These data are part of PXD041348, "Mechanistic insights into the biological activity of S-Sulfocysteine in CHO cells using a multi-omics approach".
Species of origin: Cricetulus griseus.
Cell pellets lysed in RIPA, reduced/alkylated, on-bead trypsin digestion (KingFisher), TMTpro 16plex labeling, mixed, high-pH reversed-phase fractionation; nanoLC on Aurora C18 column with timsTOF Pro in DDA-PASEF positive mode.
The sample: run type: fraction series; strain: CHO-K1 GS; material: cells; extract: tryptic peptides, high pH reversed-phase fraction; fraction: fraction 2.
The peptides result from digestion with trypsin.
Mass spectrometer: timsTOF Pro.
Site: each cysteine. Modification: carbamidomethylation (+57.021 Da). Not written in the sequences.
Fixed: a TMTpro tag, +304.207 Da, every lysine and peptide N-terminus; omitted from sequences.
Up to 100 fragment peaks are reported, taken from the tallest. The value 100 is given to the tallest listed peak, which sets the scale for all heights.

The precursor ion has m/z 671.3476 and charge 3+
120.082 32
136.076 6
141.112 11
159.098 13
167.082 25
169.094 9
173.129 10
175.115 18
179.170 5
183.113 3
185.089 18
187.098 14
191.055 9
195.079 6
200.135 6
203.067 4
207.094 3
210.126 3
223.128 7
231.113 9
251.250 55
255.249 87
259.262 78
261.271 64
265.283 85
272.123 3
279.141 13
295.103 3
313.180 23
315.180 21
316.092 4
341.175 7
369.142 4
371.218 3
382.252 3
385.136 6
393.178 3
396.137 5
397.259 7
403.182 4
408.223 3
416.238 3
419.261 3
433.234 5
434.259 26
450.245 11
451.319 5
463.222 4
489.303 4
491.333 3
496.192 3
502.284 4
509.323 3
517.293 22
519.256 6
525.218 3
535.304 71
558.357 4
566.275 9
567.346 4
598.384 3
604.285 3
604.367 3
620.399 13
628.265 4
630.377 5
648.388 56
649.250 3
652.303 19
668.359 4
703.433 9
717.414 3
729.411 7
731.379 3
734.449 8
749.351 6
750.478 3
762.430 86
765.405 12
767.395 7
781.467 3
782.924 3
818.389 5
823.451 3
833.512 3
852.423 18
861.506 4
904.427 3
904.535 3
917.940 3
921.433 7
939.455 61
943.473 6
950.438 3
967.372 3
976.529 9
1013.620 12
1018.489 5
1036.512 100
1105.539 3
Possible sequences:
1) ETLNVDPSSLSDQFR (0.99)
Modified residues: only the fixed ones
Elemental formula: C80[13C]7H139N21[15N]2O31
Calculated mass: 2011.0183 Da
Cleavages seen: 10 of 14
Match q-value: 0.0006
Protein's organism: Cricetulus griseus
Neutral mass: 2011.021 Da
Residues the ladder does not order: S9-L10, S11-D12, Q13-R15
Assignments:
450.245 → y3
652.303 → y5
852.423 → y7
939.455 → y8
1036.512 → y9
434.259 → b1
535.304 → b2
648.388 → b3
762.430 → b4
861.506 → b5
976.529 → b6
921.433 → y8-H2O
1018.489 → y9-H2O
517.293 → b2-H2O
630.377 → b3-H2O
620.399 → a3
833.512 → a5
272.123 → int PSS
403.182 → int SLSD
120.082 → immonium F